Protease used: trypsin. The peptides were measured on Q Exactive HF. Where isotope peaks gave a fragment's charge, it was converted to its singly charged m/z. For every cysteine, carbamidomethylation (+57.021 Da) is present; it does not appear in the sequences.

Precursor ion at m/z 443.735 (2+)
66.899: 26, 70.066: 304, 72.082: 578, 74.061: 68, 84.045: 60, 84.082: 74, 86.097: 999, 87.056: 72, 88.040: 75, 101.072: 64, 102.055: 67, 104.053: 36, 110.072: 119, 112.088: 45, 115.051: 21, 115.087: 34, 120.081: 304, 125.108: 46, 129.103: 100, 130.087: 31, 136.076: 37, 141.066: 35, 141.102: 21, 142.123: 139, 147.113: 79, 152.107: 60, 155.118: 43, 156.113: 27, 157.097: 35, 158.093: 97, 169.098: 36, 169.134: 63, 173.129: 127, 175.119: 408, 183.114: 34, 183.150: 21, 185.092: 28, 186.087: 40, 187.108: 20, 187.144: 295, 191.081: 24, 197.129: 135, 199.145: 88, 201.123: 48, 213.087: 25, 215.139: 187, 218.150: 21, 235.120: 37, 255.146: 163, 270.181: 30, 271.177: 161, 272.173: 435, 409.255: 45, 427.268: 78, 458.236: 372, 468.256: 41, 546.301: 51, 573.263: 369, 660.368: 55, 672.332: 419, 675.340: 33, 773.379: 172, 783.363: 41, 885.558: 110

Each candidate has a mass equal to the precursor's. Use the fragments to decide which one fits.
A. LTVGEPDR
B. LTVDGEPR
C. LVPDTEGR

Answer B: LTVDGEPR.

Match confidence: 99%
What each peak is: 70.066 is imm. P, 72.082 is imm. V, 74.061 is imm. T, 84.045 is imm. E-H2O, 86.097 is imm. L/I, 88.040 is imm. D, 102.055 is imm. E, 112.088 is imm. R-NH3, 158.093 is y1-NH3, 173.129 is TV-CO internal, 175.119 is y1, 183.114 is TV-H2O internal, 187.144 is a2, 197.129 is b2-H2O, 201.123 is TV internal, 215.139 is b2, 255.146 is y2-NH3, 272.173 is y2, 458.236 is y4, 573.263 is y5, 672.332 is y6, 773.379 is y7